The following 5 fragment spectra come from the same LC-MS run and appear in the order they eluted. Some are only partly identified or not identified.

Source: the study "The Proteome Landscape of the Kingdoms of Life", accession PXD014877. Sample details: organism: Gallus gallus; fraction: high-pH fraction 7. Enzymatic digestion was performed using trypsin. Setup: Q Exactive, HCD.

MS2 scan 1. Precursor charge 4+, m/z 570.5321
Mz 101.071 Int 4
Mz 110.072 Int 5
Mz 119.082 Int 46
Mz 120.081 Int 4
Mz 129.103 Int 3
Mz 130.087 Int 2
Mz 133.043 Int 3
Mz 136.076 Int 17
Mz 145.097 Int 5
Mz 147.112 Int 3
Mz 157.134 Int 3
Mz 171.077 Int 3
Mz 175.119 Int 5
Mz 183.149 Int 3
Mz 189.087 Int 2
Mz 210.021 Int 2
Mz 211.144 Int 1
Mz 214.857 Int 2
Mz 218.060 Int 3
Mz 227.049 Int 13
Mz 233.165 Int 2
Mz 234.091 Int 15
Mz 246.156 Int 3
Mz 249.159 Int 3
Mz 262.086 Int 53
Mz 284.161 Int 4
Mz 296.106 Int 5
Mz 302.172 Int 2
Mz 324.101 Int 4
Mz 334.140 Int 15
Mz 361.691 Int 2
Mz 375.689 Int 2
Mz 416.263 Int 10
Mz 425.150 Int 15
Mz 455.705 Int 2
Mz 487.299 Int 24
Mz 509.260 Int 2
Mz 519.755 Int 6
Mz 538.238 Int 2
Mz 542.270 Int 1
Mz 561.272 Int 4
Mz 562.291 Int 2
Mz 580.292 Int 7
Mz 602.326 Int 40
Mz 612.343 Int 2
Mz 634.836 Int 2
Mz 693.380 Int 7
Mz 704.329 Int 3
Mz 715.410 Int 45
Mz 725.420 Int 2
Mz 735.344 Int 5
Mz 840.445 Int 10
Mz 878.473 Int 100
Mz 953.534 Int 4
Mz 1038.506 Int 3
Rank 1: IAHSFH(cam)C(cam)TPIEGM(ox)LSHQLK, very weak / IAH(cam)SFHC(cam)TPIEGM(ox)LSHQLK, very weak
The site of the modification is ambiguous.
Peak assignments, assuming the first: 101.071 (imm. Q), 110.072 (imm. H), 120.081 (imm. F), 129.103 (y1-H2O+), 130.087 (y1-NH3+), 133.043 (imm. C(cam)), 147.112 (y1+), 157.134 (a2+), 375.689 (b6++), 455.705 (b7++), 612.343 (y5+), 634.836 (y11++), 704.329 (b12++), 725.420 (y6+)

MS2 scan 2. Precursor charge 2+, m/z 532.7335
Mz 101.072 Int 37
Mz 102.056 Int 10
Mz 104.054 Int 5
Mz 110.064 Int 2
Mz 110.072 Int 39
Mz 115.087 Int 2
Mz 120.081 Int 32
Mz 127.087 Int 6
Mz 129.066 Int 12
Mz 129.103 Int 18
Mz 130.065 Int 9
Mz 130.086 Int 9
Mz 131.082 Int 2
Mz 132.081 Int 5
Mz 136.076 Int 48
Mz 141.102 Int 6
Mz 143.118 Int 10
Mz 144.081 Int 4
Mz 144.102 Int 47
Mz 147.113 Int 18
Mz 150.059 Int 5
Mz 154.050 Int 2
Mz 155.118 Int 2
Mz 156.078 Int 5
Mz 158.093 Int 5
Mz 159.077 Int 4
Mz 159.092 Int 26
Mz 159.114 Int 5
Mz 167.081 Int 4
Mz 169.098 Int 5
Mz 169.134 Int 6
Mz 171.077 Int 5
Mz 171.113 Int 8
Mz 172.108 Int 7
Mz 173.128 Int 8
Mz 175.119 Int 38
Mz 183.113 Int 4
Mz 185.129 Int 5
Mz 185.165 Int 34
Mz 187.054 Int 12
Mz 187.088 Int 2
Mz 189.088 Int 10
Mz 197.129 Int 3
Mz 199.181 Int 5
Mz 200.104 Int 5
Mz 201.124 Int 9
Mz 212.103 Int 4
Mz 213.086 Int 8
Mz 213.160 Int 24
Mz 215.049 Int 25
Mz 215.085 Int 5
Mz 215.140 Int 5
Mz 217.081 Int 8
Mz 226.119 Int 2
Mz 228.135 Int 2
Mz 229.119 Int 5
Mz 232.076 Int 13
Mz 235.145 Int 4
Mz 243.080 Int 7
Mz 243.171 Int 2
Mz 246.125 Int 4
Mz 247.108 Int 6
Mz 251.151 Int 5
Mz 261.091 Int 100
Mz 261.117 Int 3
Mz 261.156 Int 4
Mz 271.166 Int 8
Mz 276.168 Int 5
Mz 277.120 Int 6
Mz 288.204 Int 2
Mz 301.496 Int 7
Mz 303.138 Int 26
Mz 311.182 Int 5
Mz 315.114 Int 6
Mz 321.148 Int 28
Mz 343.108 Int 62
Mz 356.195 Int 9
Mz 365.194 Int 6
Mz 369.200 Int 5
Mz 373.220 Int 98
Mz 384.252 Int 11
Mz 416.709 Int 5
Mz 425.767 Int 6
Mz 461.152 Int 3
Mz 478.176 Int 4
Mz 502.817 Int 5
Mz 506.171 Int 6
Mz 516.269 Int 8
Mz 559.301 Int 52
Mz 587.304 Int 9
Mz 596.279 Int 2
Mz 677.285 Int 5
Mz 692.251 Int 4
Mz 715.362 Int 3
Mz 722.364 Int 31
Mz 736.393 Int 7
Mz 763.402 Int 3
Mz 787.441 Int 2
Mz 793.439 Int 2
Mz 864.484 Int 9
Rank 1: C(cam)AQ(-nh3)YWPTR, moderate
Peak assignments: 136.076 (imm. Y), 158.093 (y1-NH3+), 159.092 (imm. W), 175.119 (y1+), 232.076 (b2+), 276.168 (y2+), 315.114 (a3+), 343.108 (b3+), 356.195 (y3-NH3+), 373.220 (y3+), 478.176 (a4+), 506.171 (b4+), 559.301 (y4+), 692.251 (b5+), 722.364 (y5+)

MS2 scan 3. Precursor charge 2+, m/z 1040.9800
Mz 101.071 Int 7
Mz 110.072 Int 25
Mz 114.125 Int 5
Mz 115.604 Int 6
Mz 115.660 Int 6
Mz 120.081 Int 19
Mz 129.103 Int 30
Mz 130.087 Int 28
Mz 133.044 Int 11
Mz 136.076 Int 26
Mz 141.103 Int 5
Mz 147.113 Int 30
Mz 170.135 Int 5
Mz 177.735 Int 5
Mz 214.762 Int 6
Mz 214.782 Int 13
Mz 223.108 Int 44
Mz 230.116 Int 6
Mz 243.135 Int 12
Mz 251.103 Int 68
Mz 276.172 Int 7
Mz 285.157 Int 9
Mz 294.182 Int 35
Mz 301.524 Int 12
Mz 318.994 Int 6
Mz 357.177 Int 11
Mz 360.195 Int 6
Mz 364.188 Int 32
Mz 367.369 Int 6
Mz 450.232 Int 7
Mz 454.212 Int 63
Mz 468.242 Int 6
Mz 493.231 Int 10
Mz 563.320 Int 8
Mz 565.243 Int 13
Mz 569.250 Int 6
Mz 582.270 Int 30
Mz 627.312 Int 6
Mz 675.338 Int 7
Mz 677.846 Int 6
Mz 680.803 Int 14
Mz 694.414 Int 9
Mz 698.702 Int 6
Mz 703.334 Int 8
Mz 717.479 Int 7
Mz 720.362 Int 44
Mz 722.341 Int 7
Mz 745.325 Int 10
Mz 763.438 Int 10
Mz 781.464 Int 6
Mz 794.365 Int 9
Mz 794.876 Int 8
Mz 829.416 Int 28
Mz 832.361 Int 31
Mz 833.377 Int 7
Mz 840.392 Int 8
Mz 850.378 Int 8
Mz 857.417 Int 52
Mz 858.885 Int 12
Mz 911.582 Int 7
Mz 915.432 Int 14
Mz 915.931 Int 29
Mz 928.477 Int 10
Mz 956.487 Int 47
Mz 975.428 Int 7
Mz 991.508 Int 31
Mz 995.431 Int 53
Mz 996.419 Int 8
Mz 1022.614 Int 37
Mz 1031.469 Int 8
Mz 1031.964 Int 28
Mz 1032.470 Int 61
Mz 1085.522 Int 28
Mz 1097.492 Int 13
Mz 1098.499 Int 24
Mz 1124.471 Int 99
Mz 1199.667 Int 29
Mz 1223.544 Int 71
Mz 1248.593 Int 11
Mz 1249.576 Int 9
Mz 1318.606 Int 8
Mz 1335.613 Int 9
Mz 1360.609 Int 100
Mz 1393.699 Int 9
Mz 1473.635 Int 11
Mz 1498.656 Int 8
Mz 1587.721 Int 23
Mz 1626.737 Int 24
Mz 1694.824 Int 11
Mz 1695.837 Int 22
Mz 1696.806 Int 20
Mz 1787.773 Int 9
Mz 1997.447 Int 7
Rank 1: SYLENLHVEYSYQC(cam)FK via the M+1 peak, very strong
Taxon: Gallus gallus
Peak assignments: 101.071 (imm. Q), 110.072 (imm. H), 120.081 (imm. F), 129.103 (y1-H2O+), 130.087 (y1-NH3+), 133.044 (imm. C(cam)), 136.076 (imm. Y), 147.113 (y1+), 223.108 (a2+), 243.135 (int LE), 251.103 (b2+), 276.172 (y2-H2O+), 294.182 (y2+), 357.177 (int LEN), 364.188 (b3+), 454.212 (y3+), 493.231 (b4+), 565.243 (y4-NH3+), 582.270 (y4+), 680.803 (y10++), 703.334 (b6-NH3+), 720.362 (b6+), 745.325 (y5+), 794.365 (y12++), 829.416 (a7+), 832.361 (y6+), 840.392 (b7-NH3+), 850.378 (y13-NH3++), 857.417 (b7+), 858.885 (y13++), 915.432 (y14++), 915.931 (y14++ isotope), 956.487 (b8+), 995.431 (y7+), 1031.469 (parent-H2O++), 1031.964 (parent-NH3++), 1032.470 (parent-NH3++ isotope), 1085.522 (b9+), 1124.471 (y8+), 1223.544 (y9+), 1248.593 (b10+), 1318.606 (b11-NH3+), 1335.613 (b11+), 1360.609 (y10+), 1587.721 (y12+), 1626.737 (b13+)

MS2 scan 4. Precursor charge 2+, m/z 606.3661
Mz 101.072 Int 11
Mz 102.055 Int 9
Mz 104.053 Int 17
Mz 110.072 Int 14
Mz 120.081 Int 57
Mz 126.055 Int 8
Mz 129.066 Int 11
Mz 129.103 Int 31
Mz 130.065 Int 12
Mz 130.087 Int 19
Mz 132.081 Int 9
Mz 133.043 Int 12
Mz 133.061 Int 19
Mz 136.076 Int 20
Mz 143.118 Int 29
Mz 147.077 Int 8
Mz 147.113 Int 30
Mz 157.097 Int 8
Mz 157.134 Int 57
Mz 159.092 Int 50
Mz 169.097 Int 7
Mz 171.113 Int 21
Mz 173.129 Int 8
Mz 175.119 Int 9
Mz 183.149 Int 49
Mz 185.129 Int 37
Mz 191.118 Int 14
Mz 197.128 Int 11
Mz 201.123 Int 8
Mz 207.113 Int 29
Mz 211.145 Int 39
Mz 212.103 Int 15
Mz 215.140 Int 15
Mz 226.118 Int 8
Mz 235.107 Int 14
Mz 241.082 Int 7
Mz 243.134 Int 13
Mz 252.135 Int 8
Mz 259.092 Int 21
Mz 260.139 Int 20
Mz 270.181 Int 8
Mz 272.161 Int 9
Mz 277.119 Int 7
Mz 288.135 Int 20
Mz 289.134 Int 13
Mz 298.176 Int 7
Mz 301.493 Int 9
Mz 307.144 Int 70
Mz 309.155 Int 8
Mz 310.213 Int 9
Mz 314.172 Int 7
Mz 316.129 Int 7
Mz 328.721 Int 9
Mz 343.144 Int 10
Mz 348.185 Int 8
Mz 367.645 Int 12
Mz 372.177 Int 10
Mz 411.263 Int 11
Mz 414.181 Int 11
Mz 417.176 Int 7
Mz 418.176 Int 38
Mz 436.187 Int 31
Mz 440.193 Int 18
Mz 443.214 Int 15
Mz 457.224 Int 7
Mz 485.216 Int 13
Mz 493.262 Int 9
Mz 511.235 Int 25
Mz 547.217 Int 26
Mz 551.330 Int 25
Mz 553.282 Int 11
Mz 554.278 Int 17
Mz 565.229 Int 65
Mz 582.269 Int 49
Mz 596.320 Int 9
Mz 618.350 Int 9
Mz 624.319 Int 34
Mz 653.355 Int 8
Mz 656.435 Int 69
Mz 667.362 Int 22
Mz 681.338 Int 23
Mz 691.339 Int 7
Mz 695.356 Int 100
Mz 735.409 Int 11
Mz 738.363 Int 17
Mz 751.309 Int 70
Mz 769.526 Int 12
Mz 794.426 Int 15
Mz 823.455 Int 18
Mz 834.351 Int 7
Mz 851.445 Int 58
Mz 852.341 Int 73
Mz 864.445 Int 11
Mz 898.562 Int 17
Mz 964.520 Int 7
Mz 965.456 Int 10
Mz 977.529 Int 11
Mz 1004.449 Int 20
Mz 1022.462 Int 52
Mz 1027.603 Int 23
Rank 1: ALEEIPSLIVK, strong
Taxon: Gallus gallus
Peak assignments: 102.055 (imm. E), 129.103 (y1-H2O+), 130.087 (y1-NH3+), 147.113 (y1+), 157.134 (a2+), 185.129 (b2+), 314.172 (b3+), 328.721 (y6++), 443.214 (b4+), 653.355 (b6+), 656.435 (y6+), 769.526 (y7+), 898.562 (y8+), 1027.603 (y9+)

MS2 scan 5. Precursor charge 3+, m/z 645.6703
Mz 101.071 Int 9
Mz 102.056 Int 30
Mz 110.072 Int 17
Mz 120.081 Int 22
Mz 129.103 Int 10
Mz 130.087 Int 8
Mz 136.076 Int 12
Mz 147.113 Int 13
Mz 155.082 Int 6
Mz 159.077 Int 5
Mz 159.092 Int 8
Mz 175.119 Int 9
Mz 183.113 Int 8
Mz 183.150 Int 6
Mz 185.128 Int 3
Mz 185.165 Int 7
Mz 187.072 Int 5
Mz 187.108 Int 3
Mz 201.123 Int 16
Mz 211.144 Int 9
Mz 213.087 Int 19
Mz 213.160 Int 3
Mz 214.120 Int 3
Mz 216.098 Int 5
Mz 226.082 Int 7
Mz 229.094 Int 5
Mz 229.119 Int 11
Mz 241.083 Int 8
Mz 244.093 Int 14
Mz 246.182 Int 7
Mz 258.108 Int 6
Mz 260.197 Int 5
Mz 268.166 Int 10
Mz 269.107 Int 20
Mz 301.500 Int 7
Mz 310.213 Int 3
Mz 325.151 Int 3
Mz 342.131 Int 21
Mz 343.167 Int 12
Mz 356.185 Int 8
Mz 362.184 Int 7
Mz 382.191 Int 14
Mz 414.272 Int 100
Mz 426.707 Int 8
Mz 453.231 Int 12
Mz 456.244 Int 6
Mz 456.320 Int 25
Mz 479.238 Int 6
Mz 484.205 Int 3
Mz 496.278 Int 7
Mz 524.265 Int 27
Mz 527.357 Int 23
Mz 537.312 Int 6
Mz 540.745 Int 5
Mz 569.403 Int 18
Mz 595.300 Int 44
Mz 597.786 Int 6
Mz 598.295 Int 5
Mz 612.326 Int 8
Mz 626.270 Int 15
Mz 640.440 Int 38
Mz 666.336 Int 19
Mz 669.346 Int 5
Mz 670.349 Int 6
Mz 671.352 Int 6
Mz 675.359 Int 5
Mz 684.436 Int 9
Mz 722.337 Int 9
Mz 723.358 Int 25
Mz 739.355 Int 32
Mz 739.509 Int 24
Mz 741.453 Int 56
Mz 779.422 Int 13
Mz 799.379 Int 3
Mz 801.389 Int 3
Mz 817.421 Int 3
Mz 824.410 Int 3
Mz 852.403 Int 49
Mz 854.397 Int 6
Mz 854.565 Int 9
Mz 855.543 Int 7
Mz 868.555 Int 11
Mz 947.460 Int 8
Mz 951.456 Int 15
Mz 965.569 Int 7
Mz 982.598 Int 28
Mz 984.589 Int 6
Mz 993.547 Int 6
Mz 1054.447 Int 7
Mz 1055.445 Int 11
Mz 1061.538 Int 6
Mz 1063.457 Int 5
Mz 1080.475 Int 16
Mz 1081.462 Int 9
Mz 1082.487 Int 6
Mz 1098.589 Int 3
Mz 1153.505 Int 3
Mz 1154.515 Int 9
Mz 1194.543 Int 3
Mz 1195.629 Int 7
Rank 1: NNLHM(ox)LPDELGDLPLVK via the M+1 peak, strong
Taxon: Gallus gallus
Peak assignments: 102.056 (imm. E), 110.072 (imm. H), 129.103 (y1-H2O+), 130.087 (y1-NH3+), 147.113 (y1+), 229.094 (b2+), 246.182 (y2+), 310.213 (int PLV), 325.151 (b3-NH3+), 342.131 (int PDE), 456.320 (y4+), 479.238 (b4+), 540.745 (b9++), 569.403 (y5+), 626.270 (b5+), 675.359 (b6-CH4SO+), 684.436 (y6+), 722.337 (b6-NH3+), 739.355 (b6+), 741.453 (y7+), 965.569 (y9-H2O+), 1063.457 (b9-NH3+), 1080.475 (b9+)